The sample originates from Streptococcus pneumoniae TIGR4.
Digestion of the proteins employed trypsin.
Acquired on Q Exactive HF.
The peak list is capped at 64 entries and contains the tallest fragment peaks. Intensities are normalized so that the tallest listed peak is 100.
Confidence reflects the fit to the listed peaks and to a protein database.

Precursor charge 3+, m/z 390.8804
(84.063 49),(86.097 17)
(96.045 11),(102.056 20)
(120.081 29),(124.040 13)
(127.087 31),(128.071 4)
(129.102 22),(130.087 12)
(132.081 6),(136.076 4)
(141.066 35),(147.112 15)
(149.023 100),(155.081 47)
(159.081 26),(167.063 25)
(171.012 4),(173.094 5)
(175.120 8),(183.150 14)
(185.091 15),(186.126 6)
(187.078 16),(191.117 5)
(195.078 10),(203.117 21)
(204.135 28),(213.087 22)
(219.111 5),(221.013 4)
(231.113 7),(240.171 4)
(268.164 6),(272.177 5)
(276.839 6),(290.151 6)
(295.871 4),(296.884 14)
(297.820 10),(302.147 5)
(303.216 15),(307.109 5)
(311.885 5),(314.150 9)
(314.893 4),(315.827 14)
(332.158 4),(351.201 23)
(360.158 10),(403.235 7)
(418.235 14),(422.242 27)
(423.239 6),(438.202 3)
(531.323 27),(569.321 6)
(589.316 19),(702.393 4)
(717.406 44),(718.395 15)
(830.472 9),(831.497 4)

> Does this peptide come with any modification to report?
Negative.

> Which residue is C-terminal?
Lysine, written K.

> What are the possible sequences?
GEGPIWIDRK
Certainty: 99%

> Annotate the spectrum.
y1: 147.11
y2: 303.22
y3: 418.24
y4: 531.32
y5: 717.41
y6: 830.47
y1-H2O: 129.10
y1-NH3: 130.09
L/I immonium: 86.10
E immonium: 102.06

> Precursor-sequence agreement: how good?
Against the calculated m/z of 390.8804, the error is +0.1 ppm.